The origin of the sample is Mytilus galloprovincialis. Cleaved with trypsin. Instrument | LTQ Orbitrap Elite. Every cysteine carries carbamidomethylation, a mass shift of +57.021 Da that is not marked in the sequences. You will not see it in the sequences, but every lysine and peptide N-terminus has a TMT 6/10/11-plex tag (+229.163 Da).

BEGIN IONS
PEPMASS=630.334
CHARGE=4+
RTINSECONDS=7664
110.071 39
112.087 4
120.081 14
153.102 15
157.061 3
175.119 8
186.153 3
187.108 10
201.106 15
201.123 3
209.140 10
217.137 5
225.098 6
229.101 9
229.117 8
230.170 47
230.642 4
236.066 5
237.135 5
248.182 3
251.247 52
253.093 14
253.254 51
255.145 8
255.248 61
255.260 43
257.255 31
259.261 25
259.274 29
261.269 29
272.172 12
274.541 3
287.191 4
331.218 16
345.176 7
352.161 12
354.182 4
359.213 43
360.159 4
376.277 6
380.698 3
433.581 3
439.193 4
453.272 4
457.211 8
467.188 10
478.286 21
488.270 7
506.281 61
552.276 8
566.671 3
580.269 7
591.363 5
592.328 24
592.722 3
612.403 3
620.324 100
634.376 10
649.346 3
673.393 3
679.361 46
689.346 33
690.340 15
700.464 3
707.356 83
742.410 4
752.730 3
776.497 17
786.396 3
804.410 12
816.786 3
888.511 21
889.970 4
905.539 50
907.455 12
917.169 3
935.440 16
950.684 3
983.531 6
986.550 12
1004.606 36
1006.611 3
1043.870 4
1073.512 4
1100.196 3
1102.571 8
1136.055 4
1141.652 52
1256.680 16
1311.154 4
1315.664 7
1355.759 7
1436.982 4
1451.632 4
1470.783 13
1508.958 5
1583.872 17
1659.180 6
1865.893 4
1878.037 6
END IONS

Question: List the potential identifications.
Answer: EFNSPMLDVDHVEFKPR
Chance of being right: 99%
Other possibilities: n/a

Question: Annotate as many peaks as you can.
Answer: 110.071 imm H | 112.087 imm R-NH3 | 120.081 imm F | 175.119 y1 | 201.106 PM-CO internal | 201.123 LD-CO internal | 209.140 HV-CO internal | 225.098 DH-CO internal | 229.101 PM internal | 229.117 LD internal | 230.170 tag ion | 237.135 HV internal | 253.093 DH internal | 255.145 y2-NH3 | 272.172 y2 | 331.218 a1 | 352.161 VDH internal | 359.213 b1 | 360.159 MLD internal | 453.272 y5 2+ | 457.211 PMLD internal | 467.188 DVDH internal | 478.286 a2 | 488.270 b2-H2O | 506.281 b2 | 592.328 a3 | 612.403 y3-NH3 | 620.324 b3 | 634.376 EFK internal | 679.361 a4 | 689.346 b4-H2O | 707.356 b4 | 776.497 y4 | 786.396 b5-H2O | 804.410 b5 | 888.511 y5-NH3 | 905.539 y5 | 907.455 a6 | 935.440 b6 | 1004.606 y6 | 1355.759 y9 | 1470.783 y10 | 1583.872 y11

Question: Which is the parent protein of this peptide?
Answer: Uncharacterized protein (MGAL_10B059161, A0A8B6FT76), residues 95 to 111.

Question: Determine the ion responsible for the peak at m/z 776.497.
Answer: m/z 776.497 is labelled y4, which refers to the last 4 residues (FKPR), charge 1+.